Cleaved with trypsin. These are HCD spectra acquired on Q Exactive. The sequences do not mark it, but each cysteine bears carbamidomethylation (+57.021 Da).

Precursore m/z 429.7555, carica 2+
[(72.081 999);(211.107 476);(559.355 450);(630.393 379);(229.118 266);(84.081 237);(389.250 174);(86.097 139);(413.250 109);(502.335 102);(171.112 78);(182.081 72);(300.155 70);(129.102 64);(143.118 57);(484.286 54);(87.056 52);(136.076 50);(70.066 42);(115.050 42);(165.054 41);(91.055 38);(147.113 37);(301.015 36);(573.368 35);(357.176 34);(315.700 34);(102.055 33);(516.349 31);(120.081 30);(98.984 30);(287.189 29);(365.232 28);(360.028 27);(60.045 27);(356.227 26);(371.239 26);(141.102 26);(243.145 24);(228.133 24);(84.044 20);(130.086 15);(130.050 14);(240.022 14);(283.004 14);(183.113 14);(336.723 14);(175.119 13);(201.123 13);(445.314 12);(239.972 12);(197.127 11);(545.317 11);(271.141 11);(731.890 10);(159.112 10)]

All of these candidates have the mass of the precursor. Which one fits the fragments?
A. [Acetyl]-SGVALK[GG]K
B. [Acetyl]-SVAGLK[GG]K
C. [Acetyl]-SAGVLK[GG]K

B
Per candidate, the matched b and y ions number 9 for A, 11 for B and 6 for C.

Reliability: 0.99
Peak labels:
| m/z | ion |
|---|---|
| 147.113 | y1 +K |
| 389.250 | y2 +K[GG] |
| 502.335 | y3 +L |
| 559.355 | y4 +G |
| 630.393 | y5 +A |
| 315.700 | y5^2 |
| 365.232 | y6^2 +V |
| 130.050 | b1 +[Acetyl]-S |
| 229.118 | b2 +V |
| 300.155 | b3 +A |
| 357.176 | b4 +G |
| 129.102 | y1-18 |
| 130.086 | y1-17 |
| 371.239 | y2-18 |
| 211.107 | b2-18 |
| 102.055 | a1 |
| 201.123 | a2 |
| 143.118 | int(VA-28) |
| 171.112 | int(VA) |
| 228.133 | int(VAG) |
| 356.227 | int(LK[GG]) |
| 413.250 | int(GLK[GG]) |
| 484.286 | int(AGLK[GG]) |
| 60.045 | imm(S) |
| 72.081 | imm(V) |
| 84.081 | imm(K-17) |
| 86.097 | imm(L/I) |